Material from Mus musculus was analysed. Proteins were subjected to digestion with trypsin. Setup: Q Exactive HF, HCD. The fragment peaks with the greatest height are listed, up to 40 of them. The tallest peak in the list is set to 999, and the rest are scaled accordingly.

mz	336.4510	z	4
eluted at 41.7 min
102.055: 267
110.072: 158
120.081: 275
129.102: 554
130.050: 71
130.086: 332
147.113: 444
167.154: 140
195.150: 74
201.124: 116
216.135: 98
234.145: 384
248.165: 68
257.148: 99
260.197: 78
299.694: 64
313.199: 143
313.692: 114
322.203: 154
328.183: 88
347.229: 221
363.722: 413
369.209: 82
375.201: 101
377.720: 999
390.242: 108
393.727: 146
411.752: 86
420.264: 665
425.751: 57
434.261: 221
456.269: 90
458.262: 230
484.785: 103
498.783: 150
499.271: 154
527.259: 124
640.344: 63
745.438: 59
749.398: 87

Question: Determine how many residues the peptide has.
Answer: 11 residues.

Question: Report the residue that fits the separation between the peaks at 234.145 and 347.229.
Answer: Spacing 113.084 -> leucine or isoleucine (L/I), residue mass 113.084.

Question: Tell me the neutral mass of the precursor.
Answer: Computed: 1341.775 Da. Method: (m/z − 1.00728) × 4.

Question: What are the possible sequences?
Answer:
* ERARLQLELSK | confident, 99%

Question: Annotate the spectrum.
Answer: 102.06 a1 | 129.10 y1-H2O | 130.09 y1-NH3 | 147.11 y1 | 201.12 internal LS | 216.14 y2-H2O | 234.15 y2 | 257.15 b4²⁺ | 313.69 b5²⁺ | 347.23 y3 | 369.21 b6-NH3²⁺ | 377.72 b6²⁺ | 425.75 b7-NH3²⁺ | 434.26 b7²⁺ | 458.26 y4-H2O | 498.78 b8²⁺

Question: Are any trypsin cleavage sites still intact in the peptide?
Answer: No cut occurred after R2 and R4, so the count is 2.

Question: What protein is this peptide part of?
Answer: Prelamin-A/C (Lmna, P48678), residues 98 to 108.

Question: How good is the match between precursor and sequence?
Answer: Calculation gives m/z 336.4505, hence an error of +1.5 ppm.

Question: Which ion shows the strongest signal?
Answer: The signal at m/z 377.720 corresponds to b6²⁺, namely the first 6 residues (ERARLQ), charge 2+.